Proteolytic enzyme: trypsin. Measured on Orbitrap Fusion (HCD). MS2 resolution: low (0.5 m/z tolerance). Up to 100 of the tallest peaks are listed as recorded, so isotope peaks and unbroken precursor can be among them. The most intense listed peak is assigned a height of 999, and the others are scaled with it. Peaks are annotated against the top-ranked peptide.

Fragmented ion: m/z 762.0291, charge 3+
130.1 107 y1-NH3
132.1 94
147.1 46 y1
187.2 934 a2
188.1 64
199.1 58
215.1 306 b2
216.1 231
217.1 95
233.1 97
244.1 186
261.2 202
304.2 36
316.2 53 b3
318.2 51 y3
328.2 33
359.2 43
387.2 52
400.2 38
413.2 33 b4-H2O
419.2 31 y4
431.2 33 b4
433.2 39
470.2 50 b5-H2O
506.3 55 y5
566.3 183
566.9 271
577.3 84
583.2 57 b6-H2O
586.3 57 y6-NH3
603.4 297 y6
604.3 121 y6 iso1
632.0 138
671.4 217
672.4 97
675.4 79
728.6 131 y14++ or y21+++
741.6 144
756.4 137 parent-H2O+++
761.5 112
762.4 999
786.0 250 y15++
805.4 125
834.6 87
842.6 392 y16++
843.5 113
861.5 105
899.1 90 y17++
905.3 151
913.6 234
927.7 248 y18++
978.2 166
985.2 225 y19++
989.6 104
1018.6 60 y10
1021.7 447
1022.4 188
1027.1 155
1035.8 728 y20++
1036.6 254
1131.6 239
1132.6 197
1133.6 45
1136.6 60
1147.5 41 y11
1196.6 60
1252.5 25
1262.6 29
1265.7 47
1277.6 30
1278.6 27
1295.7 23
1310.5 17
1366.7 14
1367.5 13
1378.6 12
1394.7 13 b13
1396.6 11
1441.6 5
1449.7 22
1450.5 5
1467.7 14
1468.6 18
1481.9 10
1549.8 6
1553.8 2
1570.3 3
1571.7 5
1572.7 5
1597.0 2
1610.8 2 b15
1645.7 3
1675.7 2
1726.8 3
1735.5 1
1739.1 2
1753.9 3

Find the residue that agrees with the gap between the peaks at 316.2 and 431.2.
Peak-to-peak difference 115.0; matches aspartate (D), residue mass 115.0.

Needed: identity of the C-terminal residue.
Lysine [K].

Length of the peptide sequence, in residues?
The peptide is 22 residues long.

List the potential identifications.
{"TLTDGLLDGNHEQESAPSTNGK": 0.99}

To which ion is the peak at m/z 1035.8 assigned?
m/z 1035.8, ion y20++, the last 20 residues (TDGLLDGNHEQESAPSTNGK), charge 2+.

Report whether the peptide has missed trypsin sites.
Zero missed sites.

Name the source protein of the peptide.
Liprin-alpha 1 (Ppfia1, B8QI33), residues 215 to 236.